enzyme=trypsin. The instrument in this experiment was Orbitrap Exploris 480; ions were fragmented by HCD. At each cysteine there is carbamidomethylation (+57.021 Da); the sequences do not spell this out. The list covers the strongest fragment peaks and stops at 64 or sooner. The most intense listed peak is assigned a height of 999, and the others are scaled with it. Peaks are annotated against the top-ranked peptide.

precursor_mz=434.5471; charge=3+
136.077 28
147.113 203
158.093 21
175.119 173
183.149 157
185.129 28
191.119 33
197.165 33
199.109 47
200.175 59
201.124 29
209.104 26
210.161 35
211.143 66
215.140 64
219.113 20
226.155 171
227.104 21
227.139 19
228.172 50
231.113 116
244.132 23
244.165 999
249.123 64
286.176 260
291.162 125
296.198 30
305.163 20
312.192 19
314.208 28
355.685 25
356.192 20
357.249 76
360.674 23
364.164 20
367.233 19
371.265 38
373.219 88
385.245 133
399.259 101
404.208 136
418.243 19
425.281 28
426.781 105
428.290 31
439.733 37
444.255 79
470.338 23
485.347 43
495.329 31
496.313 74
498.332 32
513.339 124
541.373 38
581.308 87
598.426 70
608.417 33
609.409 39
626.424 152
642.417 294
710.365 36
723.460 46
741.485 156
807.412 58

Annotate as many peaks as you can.
y1 +R (175.119), y3 +PT (373.219), y4 +A (444.255), y5 +H (581.308), y5 2+ (291.162), y6 +E (710.365), y6 2+ (355.685), y7 +P (807.412), y7 2+ (404.208), y8 2+ +A (439.733), y1-NH3 (158.093), y3-NH3 (356.192), a2 (249.123)

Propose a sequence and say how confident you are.
EFFAPEHAPTR
Probability correct: 99%
Close rivals: none found
Probably co-isolated: KVTLAIPK [z=2] - y1 (147.113), b2 (228.172), y2 (244.165), y3 (357.249), y4 (428.290), b5 (513.339), y5 (541.373), b6 (626.424), y6 (642.417), y7 (741.485)